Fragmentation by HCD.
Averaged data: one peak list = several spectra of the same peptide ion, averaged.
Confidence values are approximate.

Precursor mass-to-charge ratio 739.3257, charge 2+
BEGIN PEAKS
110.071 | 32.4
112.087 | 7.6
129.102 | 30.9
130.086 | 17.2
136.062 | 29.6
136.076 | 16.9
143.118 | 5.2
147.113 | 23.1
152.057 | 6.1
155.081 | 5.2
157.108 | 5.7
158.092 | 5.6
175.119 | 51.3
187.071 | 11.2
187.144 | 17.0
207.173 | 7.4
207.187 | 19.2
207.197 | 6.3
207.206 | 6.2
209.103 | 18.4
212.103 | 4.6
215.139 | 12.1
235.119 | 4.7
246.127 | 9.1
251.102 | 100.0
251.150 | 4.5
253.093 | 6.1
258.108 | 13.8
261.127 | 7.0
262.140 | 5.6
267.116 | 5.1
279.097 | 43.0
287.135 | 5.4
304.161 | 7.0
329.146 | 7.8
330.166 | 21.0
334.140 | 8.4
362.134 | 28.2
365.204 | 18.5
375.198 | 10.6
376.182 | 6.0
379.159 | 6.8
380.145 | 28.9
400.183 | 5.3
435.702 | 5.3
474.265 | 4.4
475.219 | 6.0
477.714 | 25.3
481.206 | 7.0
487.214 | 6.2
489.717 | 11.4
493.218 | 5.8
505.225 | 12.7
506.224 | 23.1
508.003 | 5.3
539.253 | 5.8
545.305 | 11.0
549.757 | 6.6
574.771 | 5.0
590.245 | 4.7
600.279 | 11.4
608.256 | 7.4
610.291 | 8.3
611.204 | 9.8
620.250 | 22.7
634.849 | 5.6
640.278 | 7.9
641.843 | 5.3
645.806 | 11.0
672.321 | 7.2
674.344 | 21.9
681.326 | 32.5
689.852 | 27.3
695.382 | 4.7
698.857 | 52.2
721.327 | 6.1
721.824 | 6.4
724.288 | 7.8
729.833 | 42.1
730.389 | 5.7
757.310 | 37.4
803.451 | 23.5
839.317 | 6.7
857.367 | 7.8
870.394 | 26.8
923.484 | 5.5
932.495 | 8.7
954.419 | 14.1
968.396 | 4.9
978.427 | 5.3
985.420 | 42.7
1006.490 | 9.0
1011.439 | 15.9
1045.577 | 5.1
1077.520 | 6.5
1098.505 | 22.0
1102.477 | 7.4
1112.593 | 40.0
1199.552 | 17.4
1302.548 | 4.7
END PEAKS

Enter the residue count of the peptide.
12 residues.

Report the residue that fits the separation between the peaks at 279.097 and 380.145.
The residue mass of threonine (T) is 101.048, which matches the gap of 101.048.

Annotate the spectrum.
y2 +GK(+58.01) at 262.140 | y3 +N at 376.182 | y4 +E at 505.225 | y5 +D at 620.250 | y6 +H at 757.310 | y6++ at 379.159 | y7 +I at 870.394 | y7++ at 435.702 | y8 +D at 985.420 | y9 +L at 1098.505 | y9++ at 549.757 | y10 +T at 1199.552 | y10++ at 600.279 | b2 +DY at 279.097 | b3 +T at 380.145 | b5 +LD at 608.256 | b8++ +IHD at 487.214 | b9 +E at 1102.477 | y8-NH3 at 968.396 | b3-H2O at 362.134 | b4-H2O at 475.219 | b5-H2O at 590.245 | a2 at 251.102 | int. TLD at 330.166 | int. DIHD at 481.206 | immonium H at 110.071 | immonium Y at 136.076

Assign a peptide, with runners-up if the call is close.
DYTLDIHDENGK(+58.01)
Estimated probability: 99%

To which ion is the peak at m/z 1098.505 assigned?
Assignment for m/z 1098.505: y9, i.e. the last 9 residues (LDIHDENGK), charge 1+.

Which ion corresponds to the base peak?
Peak at m/z 251.102, assigned a2: the first 2 residues (DY), charge 1+, minus CO.